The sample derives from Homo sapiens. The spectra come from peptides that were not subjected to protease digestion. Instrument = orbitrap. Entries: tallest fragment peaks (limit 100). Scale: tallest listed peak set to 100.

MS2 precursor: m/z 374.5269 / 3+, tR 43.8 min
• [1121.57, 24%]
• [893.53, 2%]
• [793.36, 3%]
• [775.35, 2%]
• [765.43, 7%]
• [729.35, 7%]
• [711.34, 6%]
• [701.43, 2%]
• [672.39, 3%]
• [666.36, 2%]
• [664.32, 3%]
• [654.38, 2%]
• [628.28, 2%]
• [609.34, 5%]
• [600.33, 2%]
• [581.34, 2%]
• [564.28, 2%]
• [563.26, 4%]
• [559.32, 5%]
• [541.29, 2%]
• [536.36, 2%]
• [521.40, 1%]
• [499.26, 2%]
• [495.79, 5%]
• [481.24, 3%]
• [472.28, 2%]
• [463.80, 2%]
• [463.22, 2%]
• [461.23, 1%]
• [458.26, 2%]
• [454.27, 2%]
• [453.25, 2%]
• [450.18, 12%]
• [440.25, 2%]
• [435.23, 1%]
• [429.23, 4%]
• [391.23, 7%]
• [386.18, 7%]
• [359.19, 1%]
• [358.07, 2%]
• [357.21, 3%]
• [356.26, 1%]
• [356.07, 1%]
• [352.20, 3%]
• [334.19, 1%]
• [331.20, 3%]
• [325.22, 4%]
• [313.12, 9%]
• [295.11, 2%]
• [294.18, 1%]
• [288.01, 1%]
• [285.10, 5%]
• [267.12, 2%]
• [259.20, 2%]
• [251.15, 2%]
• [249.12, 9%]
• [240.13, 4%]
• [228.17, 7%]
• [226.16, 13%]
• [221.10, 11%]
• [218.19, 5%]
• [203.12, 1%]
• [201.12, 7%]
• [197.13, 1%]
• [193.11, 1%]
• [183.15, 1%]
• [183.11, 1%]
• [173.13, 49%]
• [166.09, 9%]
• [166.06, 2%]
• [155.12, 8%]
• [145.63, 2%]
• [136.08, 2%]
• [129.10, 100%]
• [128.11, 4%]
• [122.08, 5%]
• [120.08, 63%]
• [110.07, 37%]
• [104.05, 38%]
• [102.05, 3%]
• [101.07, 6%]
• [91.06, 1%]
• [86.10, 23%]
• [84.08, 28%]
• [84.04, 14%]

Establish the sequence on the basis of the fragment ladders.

A neutral mass of 1120.559 Da follows from the precursor at m/z 374.5269 with charge 3+.

y ladder, read from the C-terminal end, beginning with water plus a proton (19.018):
y1 166.09: +147.07 = F
y2 313.12: +147.03 = M(+15.99)
y3 450.18: +137.06 = H
y4 563.26: +113.08 = L/I
y5 664.32: +101.06 = T
y6 793.36: +129.04 = E
How far from the last y ion to MH+? 328.21 = unidentified residues

b ladder, read from the N-terminal end, beginning with a proton (1.007):
b2 201.12: +200.11 = a gap, perhaps L/I + S, or T + V
b4 458.26: +257.14 = a gap, perhaps E + K, or R + T
b5 559.32: +101.06 = T
b6 672.39: +113.07 = L/I
Spacing between the final b ion and MH+ minus water: 431.17 = unidentified residues

Between the cleavages of b 201.12 and y 793.36, by the precursor mass: 128.09 = K

These singly charged ions give only part of the sequence: [200.11]KETLHM[Oxidation]F. Mass does not tell L from I, so L stands for either.

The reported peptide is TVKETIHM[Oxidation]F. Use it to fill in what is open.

TV weighs 200.116, for the gap of 200.11.
Calculated mass 1120.559 Da; observed 1120.559 Da.

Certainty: firm
Fragment annotation: 84.08 (imm. K-NH3), 86.10 (imm. L/I), 102.05 (imm. E), 104.05 (imm. M), 110.07 (imm. H), 120.08 (imm. F), 166.09 (y1+), 173.13 (a2+), 183.11 (b2-H2O+), 201.12 (b2+), 228.17 (internal VK), 249.12 (y2-CH4SO+), 251.15 (internal IH), 285.10 (internal HM[Oxidation]), 295.11 (y2-H2O+), 313.12 (y2+), 334.19 (internal TIH-H2O), 352.20 (internal TIH), 357.21 (internal VKE), 359.19 (internal KET), 440.25 (b4-H2O+), 450.18 (y3+), 458.26 (b4+), 461.23 (y7++), 472.28 (internal KETI), 481.24 (internal ETIH), 499.26 (y4-CH4SO+), 559.32 (b5+), 563.26 (y4+), 654.38 (b6-H2O+), 664.32 (y5+), 672.39 (b6+), 729.35 (y6-CH4SO+), 775.35 (y6-H2O+), 793.36 (y6+), 1121.57 (parent+)